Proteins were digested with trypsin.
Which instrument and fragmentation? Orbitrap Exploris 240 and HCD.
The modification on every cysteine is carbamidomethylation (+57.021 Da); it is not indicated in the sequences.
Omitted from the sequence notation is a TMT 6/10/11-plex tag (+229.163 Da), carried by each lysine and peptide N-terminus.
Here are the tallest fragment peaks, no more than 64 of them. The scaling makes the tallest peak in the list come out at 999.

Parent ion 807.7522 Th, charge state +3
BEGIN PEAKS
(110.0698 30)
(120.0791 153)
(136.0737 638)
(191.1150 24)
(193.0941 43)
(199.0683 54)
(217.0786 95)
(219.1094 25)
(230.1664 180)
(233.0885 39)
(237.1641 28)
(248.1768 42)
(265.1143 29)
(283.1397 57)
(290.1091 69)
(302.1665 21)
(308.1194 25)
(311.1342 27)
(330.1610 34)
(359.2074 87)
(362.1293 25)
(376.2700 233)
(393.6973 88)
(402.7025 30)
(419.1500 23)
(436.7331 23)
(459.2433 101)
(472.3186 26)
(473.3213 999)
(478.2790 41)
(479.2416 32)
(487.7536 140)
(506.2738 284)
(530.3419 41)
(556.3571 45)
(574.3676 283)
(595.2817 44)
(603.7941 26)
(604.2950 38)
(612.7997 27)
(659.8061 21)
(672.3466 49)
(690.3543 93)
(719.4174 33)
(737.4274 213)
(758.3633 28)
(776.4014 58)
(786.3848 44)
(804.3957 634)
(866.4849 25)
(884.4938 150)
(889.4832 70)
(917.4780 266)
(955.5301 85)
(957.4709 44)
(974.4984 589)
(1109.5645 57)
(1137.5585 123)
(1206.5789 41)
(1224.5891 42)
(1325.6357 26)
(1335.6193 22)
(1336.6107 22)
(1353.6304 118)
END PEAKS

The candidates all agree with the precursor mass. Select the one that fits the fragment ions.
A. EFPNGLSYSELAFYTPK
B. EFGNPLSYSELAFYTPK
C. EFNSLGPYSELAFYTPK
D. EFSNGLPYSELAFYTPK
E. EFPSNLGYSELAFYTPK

It's E: EFPSNLGYSELAFYTPK. How many b and y ions match? 14 for A, 14 for B, 14 for C, 14 for D and 16 for E.

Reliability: 0.99
What each peak is: 120.08 is Imm-F; 136.07 is Imm-Y; 191.12 is int AF-CO; 199.07 is int SE-H2O; 217.08 is int SE; 219.11 is int AF; 230.17 is intact tag; 237.16 is y2^2; 265.11 is int YT; 283.14 is int FY-CO; 290.11 is int GYS-H2O; 308.12 is int GYS; 311.13 is int FY; 330.16 is int SEL; 359.21 is b1; 376.27 is y1; 473.32 is y2; 478.28 is a2; 506.27 is b2; 556.36 is y3-H2O; 574.37 is y3; 672.35 is b4-H2O; 690.35 is b4; 719.42 is y4-H2O; 737.43 is y4; 776.40 is a5; 786.38 is b5-H2O; 804.40 is b5; 866.48 is y5-H2O; 884.49 is y5; 889.48 is a6; 917.48 is b6; 955.53 is y6; 957.47 is b7-NH3; 974.50 is b7; 1109.56 is a8; 1137.56 is b8; 1206.58 is b9-H2O; 1224.59 is b9; 1325.64 is a10; 1335.62 is b10-H2O; 1336.61 is b10-NH3; 1353.63 is b10